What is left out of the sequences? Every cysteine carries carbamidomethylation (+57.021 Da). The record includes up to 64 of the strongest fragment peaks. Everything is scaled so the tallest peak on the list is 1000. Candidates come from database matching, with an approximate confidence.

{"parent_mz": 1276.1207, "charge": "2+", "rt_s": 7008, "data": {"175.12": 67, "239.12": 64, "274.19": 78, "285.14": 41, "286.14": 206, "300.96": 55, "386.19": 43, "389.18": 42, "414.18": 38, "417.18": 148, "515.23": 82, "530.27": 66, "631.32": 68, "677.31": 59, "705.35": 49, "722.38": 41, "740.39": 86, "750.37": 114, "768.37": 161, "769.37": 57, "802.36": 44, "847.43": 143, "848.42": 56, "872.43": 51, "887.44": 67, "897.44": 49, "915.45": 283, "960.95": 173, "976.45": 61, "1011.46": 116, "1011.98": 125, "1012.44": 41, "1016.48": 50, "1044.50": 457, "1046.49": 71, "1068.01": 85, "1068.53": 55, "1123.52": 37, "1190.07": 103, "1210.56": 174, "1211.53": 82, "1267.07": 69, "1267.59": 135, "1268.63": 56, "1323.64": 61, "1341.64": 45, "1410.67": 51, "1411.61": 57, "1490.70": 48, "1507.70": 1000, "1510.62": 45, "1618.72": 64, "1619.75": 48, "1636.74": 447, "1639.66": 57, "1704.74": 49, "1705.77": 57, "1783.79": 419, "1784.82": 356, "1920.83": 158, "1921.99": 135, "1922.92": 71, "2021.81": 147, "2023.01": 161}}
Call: GDIMITHFEPSISFEGLCNEVR (confident)
Mods: only the fixed ones
Chemical formula: C111H171N29O36S2
Monoisotopic mass: 2550.1883 Da
Matched intensity: 61%
Bonds covered: 16 of 21
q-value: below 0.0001
From protein: Protein kinase C iota type (PRKCI, P41743)
Position in protein: 34-55
Peak assignments:
* 175.12 = y1
* 274.19 = y2
* 677.31 = y5
* 976.45 = y8
* 1123.52 = y9
* 1210.56 = y10
* 1323.64 = y11
* 1410.67 = y12
* 1507.70 = y13
* 1636.74 = y14
* 960.95 = y16 2+
* 1011.46 = y17 2+
* 1068.01 = y18 2+
* 1190.07 = y20 2+
* 286.14 = b3
* 417.18 = b4
* 530.27 = b5
* 631.32 = b6
* 768.37 = b7
* 915.45 = b8
* 1044.50 = b9
* 1341.64 = b12
* 1490.70 = y13-NH3
* 1618.72 = y14-H2O
* 1619.75 = y14-NH3
* 750.37 = b7-H2O
* 897.44 = b8-H2O
* 1267.59 = precursor-NH3 2+
* 239.12 = int(TH)
* 285.14 = int(HF)
* 386.19 = int(THF)
* 414.18 = int(HFE)
* 515.23 = int(THFE)

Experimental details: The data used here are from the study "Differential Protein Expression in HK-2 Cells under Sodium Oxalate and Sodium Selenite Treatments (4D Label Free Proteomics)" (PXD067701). The sample was sourced from Homo sapiens. Conditions of this sample: strain: HK-2; material: cells. The proteins were cleaved with trypsin. Mass spectrometer Q Exactive, fragmentation HCD.